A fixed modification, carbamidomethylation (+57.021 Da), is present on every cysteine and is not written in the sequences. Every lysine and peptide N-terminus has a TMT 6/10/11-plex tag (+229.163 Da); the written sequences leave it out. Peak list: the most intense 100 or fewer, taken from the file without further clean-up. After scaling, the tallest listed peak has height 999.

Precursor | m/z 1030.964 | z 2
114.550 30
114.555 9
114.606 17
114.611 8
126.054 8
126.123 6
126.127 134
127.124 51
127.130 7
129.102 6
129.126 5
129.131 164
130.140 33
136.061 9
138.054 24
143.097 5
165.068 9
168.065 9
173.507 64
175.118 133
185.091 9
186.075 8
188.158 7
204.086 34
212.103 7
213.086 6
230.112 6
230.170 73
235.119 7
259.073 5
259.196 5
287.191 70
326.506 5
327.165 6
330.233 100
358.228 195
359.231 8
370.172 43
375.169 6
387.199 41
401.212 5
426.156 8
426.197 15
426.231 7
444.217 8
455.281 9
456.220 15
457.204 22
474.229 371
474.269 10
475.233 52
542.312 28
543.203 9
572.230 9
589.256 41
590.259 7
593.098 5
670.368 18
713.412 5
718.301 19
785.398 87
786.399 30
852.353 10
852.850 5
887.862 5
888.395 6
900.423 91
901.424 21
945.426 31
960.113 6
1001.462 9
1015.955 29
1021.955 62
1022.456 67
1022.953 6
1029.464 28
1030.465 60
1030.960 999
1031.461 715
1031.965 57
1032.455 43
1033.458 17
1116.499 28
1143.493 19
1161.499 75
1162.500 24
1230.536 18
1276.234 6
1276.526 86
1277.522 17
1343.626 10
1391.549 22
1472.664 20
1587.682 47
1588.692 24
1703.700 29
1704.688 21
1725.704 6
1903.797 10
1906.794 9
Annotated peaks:
ion	m/z
y1 +R	175.118
y3 +PD	387.199
y4 +S	474.229
y5 +D	589.256
y6 +E	718.301
y8 +GI	888.395
y9 +G	945.426
y11 +ES	1161.499
y12 +D	1276.526
y13 +D	1391.549
y16 +PSQ	1703.700
y16^2	852.353
y17^2 +A	887.862
b1 +G	287.191
b2 +A	358.228
b3 +P	455.281
b4 +S	542.312
b5 +Q	670.368
b6 +D	785.398
b7 +D	900.423
b9 +ES	1116.499
b11 +GG	1230.536
b12 +I	1343.626
b13 +E	1472.664
b14 +D	1587.682
y3-NH3	370.172
y4-H2O	456.220
y4-NH3	457.204
y5-NH3	572.230
y11-H2O	1143.493
a1	259.196
a2	330.233
parent-H2O^2	1021.955
parent^2	1030.960
int PS	185.091
int PD	213.086
int PSQDD	543.203
intact tag	230.170
reporter ion	126.123
reporter ion	126.127
reporter ion	127.124
reporter ion	127.130
reporter ion	129.126
reporter ion	129.131
reporter ion	130.140
b2 13C	359.231
y4 13C	475.233
y5 13C	590.259
b6 13C	786.399
y16^2 13C	852.850
b7 13C	901.424
parent-H2O^2 13C	1022.456
parent-H2O^2 13C2	1022.953
parent^2 13C	1031.461
parent^2 13C2	1031.965
y11 13C	1162.500
y12 13C	1277.522
b14 13C	1588.692
Best candidate: GAPSQDDESGGIEDSPDR (99%)
Calculated mass: 2059.9133 Da | Cleavages seen: 15 of 17 | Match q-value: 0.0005 | From protein: Band 4.1-like protein 1 (EPB41L1, Q9H4G0) | Observed mass: 2059.913 Da | Order not fixed by the main ion series: E8-S9, P16-D17

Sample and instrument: Sample species: Homo sapiens. Sample conditions: material: pituitary tumour tissue; clinical group: non-functioning pituitary tumour; extract: TiO2 phosphopeptide enrichment; tmt channels: non-invasive/non-recurrent (126), invasive (127, 129), recurrent (130); fraction: bRPLC fraction 12. The digest was prepared with trypsin. Tandem mass spectra were obtained on LTQ Orbitrap by means of HCD fragmentation.